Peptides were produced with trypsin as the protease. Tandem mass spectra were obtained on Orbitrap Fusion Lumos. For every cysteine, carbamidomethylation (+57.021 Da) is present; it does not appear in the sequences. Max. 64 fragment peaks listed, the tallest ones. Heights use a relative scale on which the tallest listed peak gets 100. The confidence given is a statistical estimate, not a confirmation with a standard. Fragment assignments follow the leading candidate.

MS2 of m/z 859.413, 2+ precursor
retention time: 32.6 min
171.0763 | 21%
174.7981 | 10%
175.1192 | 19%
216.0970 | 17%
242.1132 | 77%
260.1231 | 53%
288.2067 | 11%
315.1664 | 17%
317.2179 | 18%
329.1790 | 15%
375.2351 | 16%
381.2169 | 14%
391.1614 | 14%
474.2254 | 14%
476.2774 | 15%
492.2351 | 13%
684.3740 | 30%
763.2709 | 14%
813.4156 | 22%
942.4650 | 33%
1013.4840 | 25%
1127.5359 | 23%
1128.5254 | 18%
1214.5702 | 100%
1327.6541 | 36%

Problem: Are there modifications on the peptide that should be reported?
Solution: No modification to report.

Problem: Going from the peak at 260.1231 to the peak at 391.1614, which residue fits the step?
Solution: The gap is 131.0383, which matches methionine (M), residue mass 131.0405.

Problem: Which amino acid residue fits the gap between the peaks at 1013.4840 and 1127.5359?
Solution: The distance between the peaks is 114.0519, which fits the residue mass of asparagine (N), 114.0429.

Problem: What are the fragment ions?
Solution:
- 175.1192: y1
- 375.2351: y3
- 476.2774: y4
- 684.3740: y6
- 813.4156: y7
- 942.4650: y8
- 1013.4840: y9
- 1127.5359: y10
- 1214.5702: y11
- 1327.6541: y12
- 260.1231: b3
- 391.1614: b4
- 171.0763: b2-H2O
- 242.1132: b3-H2O
- 315.1664: int LSN

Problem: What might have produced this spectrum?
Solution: {"STAMLSNAEEHATLSR": 0.99}